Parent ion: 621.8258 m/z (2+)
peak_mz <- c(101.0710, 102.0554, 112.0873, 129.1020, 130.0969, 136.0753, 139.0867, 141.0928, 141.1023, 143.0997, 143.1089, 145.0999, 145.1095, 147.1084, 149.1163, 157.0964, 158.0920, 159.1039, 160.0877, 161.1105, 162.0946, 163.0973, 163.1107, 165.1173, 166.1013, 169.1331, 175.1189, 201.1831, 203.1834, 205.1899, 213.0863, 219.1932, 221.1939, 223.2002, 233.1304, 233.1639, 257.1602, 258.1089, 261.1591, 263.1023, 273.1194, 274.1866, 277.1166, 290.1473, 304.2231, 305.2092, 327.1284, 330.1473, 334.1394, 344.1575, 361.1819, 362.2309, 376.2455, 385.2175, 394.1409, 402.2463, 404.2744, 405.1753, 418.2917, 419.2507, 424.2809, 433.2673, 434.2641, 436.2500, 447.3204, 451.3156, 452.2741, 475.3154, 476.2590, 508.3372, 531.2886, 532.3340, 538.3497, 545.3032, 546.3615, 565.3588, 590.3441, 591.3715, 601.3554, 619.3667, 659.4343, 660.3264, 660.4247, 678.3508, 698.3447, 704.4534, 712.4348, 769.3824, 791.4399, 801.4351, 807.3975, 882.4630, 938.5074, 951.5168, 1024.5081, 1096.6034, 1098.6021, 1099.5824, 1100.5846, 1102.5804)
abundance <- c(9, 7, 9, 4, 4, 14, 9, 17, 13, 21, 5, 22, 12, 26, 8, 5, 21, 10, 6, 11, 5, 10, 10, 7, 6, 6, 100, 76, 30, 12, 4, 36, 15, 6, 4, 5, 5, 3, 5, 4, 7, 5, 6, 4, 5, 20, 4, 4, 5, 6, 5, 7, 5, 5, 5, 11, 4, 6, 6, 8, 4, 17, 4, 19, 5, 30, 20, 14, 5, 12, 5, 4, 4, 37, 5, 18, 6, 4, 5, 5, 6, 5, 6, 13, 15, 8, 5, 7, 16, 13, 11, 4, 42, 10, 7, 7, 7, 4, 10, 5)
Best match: [iTRAQ8plex]-MFDALADR
Match probability: 99%
PTMs: an iTRAQ 8-plex tag on the N-terminus; Molecular formula: C47[13C]7H87N14[15N]O16S; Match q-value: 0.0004; Protein: Signal recognition particle protein (ffh, B0JYF2); Residues the ladder does not order: none
Annotation:
  175.1189 y1
  545.3032 y5
  158.0920 y1-NH3
  305.2092 tag ion
  436.2500 b1
  698.3447 b3
  807.3975 y7
  112.0873 R-NH3 immonium
  273.1194 y2-NH3
  769.3824 b4
  344.1575 y3-NH3
  334.1394 int. FDA
  660.3264 y6
  361.1819 y3
  290.1473 y2
  882.4630 b5

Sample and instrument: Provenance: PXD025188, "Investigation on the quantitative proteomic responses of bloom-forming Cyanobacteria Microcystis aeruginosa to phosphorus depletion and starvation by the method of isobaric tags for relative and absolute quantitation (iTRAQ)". The biological material was derived from Microcystis aeruginosa. Recorded for this sample: strain: FACHB-905; material: cells; medium: BG-11 with varied phosphorus; time: 7 days; mixed conditions: phosphorus 5.4 mg/L (2 replicates), 0.054 mg/L (3 replicates), 0 mg/L (3 replicates); fraction: SCX fraction 5. Proteolytic enzyme: trypsin. Setup: Q Exactive HF, HCD.